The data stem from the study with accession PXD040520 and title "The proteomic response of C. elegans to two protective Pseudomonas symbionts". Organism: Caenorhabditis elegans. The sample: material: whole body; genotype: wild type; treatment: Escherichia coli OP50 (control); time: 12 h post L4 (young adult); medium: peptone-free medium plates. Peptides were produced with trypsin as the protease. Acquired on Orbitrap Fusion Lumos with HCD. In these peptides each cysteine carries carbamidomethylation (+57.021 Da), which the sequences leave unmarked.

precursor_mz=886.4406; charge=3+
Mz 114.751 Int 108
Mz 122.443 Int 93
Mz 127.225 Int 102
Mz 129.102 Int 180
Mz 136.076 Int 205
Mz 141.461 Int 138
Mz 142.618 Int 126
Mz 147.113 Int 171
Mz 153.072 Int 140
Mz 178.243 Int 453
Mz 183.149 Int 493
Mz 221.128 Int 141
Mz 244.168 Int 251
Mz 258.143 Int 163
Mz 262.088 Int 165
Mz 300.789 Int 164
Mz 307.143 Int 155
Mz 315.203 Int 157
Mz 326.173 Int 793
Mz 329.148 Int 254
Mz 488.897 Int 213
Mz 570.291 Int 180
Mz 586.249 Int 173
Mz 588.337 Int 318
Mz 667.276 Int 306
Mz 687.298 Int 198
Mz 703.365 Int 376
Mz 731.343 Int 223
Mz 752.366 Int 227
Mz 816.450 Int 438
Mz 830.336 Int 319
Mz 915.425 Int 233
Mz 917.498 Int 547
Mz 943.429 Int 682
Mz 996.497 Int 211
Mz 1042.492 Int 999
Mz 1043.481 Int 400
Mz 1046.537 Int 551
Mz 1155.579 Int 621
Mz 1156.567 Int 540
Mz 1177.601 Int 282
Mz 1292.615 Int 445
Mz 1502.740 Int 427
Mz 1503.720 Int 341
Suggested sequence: YKEMDYIVLPIDMETIDNVVEK (very high)
Chemical formula: C119H189N25O39S2
Precursor mass error: -0.6 ppm
Neutral mass: 2656.300 Da
Order taken from the database: Y1-D5, P10-I11, D12-M13, N18-E21
Peaks accounted for: 129.102: y(1)-H2O | 136.076: Imm-Y | 147.113: y(1) | 258.143: y(2)-H2O | 326.173: PID internal | 329.148: DNV internal | 588.337: y(5) | 667.276: b(5) | 703.365: y(6) | 816.450: y(7) | 830.336: b(6) | 915.425: a(7) | 917.498: y(8) | 943.429: b(7) | 1042.492: b(8) | 1046.537: y(9) | 1155.579: b(9) | 1292.615: y(11) | 1502.740: y(13)